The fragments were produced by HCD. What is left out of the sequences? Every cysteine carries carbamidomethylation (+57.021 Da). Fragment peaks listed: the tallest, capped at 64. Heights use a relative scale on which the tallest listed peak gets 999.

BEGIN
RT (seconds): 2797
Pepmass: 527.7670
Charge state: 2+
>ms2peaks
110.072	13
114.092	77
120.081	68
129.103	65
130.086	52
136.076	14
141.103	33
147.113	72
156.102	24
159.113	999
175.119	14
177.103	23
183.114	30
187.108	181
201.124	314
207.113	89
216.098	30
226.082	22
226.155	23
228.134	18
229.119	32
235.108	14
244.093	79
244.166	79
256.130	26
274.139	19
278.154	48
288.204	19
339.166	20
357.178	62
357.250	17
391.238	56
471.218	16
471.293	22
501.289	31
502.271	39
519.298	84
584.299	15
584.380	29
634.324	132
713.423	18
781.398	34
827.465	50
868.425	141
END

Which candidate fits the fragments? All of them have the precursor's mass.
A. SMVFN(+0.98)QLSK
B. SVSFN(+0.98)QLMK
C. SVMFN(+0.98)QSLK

Selected: B, SVSFN(+0.98)QLMK. Matched fragment ions of the b and y series: 1 for A, 9 for B and 3 for C.

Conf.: 0.99
Annotated peaks: 147.11 y1 | 278.15 y2 | 391.24 y3 | 519.30 y4 | 634.32 y5 | 781.40 y6 | 868.43 y7 | 187.11 b2 | 274.14 b3 | 129.10 y1-18 | 130.09 y1-17 | 501.29 y4-18 | 502.27 y4-17 | 256.13 b3-18 | 159.11 a2 | 207.11 internal SF-28 | 216.10 internal N(+0.98)Q-28 | 235.11 internal SF | 244.09 internal N(+0.98)Q | 357.18 internal N(+0.98)QL | 120.08 immonium F